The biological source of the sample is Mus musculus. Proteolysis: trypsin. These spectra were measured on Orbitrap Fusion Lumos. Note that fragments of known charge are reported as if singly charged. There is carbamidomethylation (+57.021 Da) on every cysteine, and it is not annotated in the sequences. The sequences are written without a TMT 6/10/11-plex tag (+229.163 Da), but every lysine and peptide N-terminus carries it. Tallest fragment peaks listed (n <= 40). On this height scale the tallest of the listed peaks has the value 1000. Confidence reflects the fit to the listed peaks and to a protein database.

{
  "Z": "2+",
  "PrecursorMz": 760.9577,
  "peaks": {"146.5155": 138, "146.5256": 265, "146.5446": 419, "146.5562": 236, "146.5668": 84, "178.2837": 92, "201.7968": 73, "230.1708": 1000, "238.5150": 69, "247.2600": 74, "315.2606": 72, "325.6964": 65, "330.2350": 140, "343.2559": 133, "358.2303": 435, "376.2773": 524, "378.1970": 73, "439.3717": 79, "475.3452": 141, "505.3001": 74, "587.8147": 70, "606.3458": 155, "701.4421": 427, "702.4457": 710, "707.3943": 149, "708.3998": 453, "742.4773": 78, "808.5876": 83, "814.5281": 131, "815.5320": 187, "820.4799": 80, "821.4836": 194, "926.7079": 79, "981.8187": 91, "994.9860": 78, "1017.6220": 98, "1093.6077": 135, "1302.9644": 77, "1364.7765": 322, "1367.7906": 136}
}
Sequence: QFTTLPEVK
Confidence in the match: confident, 99%
Modified residues: only the fixed ones | Chemical formula: C65[13C]8H119N13[15N]2O19 | Protein match: Uricase (Uox, P25688) | Organism: Mus musculus | Cleavage: one end was not made by the enzyme | Order taken from the database: P6-E7
Fragment ions: [(230.1708, "tag ion"), (376.2773, "y1"), (358.2303, "b1"), (701.4421, "y4"), (606.3458, "b3"), (707.3943, "b4"), (475.3452, "y2"), (330.2350, "a1"), (814.5281, "y5"), (820.4799, "b5"), (505.3001, "b2")]